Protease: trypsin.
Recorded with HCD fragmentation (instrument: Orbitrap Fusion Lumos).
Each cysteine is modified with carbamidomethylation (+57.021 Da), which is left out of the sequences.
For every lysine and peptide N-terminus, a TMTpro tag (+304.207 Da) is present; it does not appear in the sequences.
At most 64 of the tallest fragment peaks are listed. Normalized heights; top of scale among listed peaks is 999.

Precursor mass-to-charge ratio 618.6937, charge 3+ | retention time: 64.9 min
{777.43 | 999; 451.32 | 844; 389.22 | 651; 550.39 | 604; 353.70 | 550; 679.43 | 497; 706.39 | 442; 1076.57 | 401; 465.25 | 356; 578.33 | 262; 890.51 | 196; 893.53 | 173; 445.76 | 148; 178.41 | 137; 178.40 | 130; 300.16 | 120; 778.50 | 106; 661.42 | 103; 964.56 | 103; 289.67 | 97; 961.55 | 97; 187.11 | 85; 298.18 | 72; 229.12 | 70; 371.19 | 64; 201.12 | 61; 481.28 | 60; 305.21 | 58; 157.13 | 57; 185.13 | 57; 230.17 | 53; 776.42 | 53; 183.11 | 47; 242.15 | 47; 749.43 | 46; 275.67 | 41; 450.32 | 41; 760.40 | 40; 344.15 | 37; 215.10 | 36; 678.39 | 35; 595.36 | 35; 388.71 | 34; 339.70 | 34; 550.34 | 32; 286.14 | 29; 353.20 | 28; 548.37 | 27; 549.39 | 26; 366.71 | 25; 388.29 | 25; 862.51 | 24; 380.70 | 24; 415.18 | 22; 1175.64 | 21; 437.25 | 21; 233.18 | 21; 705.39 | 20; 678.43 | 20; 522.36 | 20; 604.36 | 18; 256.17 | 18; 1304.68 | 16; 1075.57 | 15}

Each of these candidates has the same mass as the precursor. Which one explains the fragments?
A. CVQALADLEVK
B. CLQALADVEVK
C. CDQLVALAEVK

It is B, CLQALADVEVK.

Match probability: 99%
Annotated peaks: {"451.32": "y1", "550.39": "y2", "679.43": "y3", "778.50": "y4", "893.53": "y5", "964.56": "y6", "465.25": "b1", "578.33": "b2", "706.39": "b3", "777.43": "b4", "890.51": "b5", "961.55": "b6", "1076.57": "b7", "1175.64": "b8", "1304.68": "b9", "661.42": "y3-H2O", "760.40": "b4-NH3", "437.25": "a1", "550.34": "a2", "678.39": "a3", "749.43": "a4", "862.51": "a5", "157.13": "internal AL-CO", "185.13": "internal AL", "187.11": "internal DV-CO", "201.12": "internal VE-CO", "215.10": "internal DV", "229.12": "internal VE", "242.15": "internal LQ", "256.17": "internal ALA", "286.14": "internal ADV", "300.16": "internal LAD", "344.15": "internal DVE", "371.19": "internal ALAD", "415.18": "internal ADVE", "305.21": "tag ion"}